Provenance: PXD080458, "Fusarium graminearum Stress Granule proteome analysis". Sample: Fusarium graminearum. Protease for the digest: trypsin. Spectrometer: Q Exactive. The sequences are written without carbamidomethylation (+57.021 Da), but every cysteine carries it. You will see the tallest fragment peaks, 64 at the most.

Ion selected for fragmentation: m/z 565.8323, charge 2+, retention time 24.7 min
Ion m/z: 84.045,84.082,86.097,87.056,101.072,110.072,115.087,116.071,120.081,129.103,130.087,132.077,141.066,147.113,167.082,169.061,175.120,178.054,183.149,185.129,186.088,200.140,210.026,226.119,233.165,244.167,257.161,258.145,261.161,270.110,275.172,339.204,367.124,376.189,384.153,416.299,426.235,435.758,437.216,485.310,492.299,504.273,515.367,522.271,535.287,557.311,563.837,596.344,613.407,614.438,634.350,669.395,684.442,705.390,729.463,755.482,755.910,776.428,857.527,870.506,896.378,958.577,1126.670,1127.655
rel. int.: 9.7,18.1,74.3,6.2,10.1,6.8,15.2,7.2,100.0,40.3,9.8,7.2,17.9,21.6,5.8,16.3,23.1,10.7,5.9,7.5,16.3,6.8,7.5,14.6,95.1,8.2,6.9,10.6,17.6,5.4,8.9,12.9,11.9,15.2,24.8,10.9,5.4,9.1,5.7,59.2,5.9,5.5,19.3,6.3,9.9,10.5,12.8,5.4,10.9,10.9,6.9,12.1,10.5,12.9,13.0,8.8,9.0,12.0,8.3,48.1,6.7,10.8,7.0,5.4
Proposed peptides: {"FIDAAKPIQK": 0.99}
Modifications: none
Molecular formula: C53H87N13O14
Calculated mass: 1129.6495 Da
Error: +0.4 ppm
Explained intensity: 59%
Bonds covered: 8 of 9
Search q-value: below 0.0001
Protein: Thymidylate synthase (FUG_LOCUS257824, A0A4E9DYF5)
Residues whose order the peaks leave open: P7-I8
Fragment matches: 147.113 (y1); 275.172 (y2); 485.310 (y4); 613.407 (y5); 684.442 (y6); 755.482 (y7); 870.506 (y8); 435.758 (y8++); 492.299 (y9++); 261.161 (b2); 376.189 (b3); 129.103 (y1-H2O); 130.087 (y1-NH3); 257.161 (y2-H2O); 258.145 (y2-NH3); 233.165 (a2); 200.140 (internal AK); 339.204 (internal PIQ); 84.045 (immonium Q-NH3); 84.082 (immonium K-NH3); 86.097 (immonium L/I); 101.072 (immonium Q); 120.081 (immonium F)